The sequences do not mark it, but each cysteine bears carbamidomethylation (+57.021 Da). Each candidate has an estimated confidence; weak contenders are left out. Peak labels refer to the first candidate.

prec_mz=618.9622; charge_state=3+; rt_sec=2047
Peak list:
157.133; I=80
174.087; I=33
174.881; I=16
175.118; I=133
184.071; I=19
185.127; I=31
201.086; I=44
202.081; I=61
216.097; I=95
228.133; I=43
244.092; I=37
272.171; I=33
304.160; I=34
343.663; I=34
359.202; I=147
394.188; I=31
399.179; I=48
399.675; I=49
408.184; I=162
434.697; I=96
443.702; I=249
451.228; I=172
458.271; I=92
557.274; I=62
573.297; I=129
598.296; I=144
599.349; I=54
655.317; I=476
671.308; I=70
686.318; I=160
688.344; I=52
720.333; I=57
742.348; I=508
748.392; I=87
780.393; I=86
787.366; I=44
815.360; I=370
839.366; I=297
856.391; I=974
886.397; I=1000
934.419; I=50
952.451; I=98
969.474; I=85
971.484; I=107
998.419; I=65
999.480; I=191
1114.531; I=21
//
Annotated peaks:
m/z 175.12: y1
m/z 304.16: y2
m/z 451.23: y3
m/z 598.30: y4
m/z 655.32: y5
m/z 742.35: y6
m/z 856.39: y7
m/z 969.47: y8
m/z 216.10: b2
m/z 557.27: b5
m/z 686.32: b6
m/z 343.66: b6 2+
m/z 815.36: b7
m/z 408.18: b7 2+
m/z 886.40: b8
m/z 443.70: b8 2+
m/z 999.48: b9
m/z 839.37: y7-NH3
m/z 952.45: y8-NH3
m/z 399.18: b7-H2O 2+
m/z 399.68: b7-NH3 2+
m/z 434.70: b8-H2O 2+
m/z 787.37: a7
m/z 971.48: a9
m/z 157.13: internal AI-CO
m/z 174.09: internal NS-CO
m/z 184.07: internal NS-H2O
m/z 185.13: internal AI
m/z 201.09: internal AE
m/z 202.08: internal NS
m/z 228.13: internal IN
Call: SQNRAEEAINSGFFER 99%
Modified residues: none; Bonds covered: 12 of 15; Source protein: Beta-ketoadipyl CoA thiolase (MSMEG_5273, A0R2Y1); Precursor neutral mass: 1853.865 Da
Likely also present: KKGGEVEFVSADQVDYM(ox)DVSPR (4+, m/z 618.80): y2 272.17, y3 359.20, y4 458.27, y5 573.30, b6 599.35, y6 720.33, y8 998.42

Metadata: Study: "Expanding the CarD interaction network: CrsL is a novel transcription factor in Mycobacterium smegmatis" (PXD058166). Species of origin: Mycolicibacterium smegmatis. The sample: material: cells; genotype: CarD-FLAG; treatment: anhydrotetracycline induction; dose: 1 ng/mL anhydrotetracycline; time: stationary phase (24 h); medium: Middlebrook 7H9 with 0.2% glycerol and 0.05% Tween 80; extract: anti-FLAG immunoprecipitation eluate. The digesting enzyme was trypsin. Spectra from Orbitrap Fusion Lumos, fragmentation method HCD.